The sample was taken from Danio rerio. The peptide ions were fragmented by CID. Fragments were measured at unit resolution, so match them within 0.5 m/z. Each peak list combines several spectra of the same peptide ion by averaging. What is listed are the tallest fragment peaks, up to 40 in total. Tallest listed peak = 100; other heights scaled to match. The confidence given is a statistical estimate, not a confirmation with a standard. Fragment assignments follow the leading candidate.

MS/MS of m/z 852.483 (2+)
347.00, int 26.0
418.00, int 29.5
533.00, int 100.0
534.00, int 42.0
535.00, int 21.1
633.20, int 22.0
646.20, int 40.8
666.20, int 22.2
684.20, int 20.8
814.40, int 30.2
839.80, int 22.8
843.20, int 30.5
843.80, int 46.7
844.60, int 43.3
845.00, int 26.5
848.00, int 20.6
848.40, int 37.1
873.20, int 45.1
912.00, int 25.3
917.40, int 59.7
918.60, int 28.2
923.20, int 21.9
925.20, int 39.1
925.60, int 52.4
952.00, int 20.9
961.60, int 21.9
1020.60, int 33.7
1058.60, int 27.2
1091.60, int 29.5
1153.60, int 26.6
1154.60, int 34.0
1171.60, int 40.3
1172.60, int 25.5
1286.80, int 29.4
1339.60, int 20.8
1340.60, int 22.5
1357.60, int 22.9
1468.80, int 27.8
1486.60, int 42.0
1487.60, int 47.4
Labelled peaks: 347.00 = y3 +EAK; 418.00 = y4 +A; 533.00 = y5 +D; 646.20 = y6 +L; 873.20 = y8 +NL; 1020.60 = y9 +F; 1091.60 = y10 +A; 684.20 = b7; 1058.60 = b10 +FNL; 1171.60 = b11 +L; 1286.80 = b12 +D; 1357.60 = b13 +A; 1486.60 = b14 +E; 666.20 = b7-H2O; 1153.60 = b11-H2O; 1154.60 = b11-NH3; 1339.60 = b13-H2O; 1340.60 = b13-NH3; 1468.80 = b14-H2O; 843.80 = precursor-H2O 2+; 534.00 = y5 iso1; 1172.60 = b11 iso1; 1487.60 = b14 iso1
First choice: SLVLSIAFNLLDAEAK
Match probability: 0.99
Mods: none | Formula: C78H130N18O24 | Intensity explained: 61% | Bond coverage: 8 of 15